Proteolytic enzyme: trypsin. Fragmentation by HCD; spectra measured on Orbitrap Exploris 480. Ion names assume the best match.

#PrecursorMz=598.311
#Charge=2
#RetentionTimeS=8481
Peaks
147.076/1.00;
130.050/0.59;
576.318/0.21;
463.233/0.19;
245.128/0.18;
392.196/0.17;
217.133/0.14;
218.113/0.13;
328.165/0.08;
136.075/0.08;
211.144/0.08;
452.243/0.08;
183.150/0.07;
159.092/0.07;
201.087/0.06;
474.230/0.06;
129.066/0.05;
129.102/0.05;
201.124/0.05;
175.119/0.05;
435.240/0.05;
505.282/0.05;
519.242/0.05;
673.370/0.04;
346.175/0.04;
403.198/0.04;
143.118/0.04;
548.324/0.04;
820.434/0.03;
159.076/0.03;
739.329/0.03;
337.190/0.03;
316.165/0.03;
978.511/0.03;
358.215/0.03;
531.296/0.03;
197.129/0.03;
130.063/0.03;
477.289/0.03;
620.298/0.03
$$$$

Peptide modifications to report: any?
No modifications to list.

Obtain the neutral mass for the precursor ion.
1194.607 Da. Working: subtract the proton mass 1.00728 from the m/z, then multiply by 2.

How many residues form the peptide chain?
Residues: 11.

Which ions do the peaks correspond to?
* 147.076 = y1 +Q
* 218.113 = y2 +A
* 620.298 = y6
* 211.144 = b2 +IP
* 358.215 = b3 +F
* 505.282 = b4 +F
* 576.318 = b5 +A
* 673.370 = b6 +P
* 820.434 = b7 +F
* 978.511 = b9 +TG
* 129.066 = y1-H2O
* 130.050 = y1-NH3
* 201.087 = y2-NH3
* 183.150 = a2
* 477.289 = a4
* 548.324 = a5
* 159.076 = int TG
* 217.133 = int PF-CO
* 245.128 = int PF
* 316.165 = int FAP
* 328.165 = int PFT-H2O
* 346.175 = int PFT
* 392.196 = int PFF
* 403.198 = int PFTG
* 463.233 = int PFFA

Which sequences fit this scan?
- IPFFAPFTGAQ - 0.99

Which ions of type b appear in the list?
b2, b3, b4, b5, b6, b7 and b9.

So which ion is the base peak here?
That's y1 at m/z 147.076, in other words the last residue (Q), charge 1+.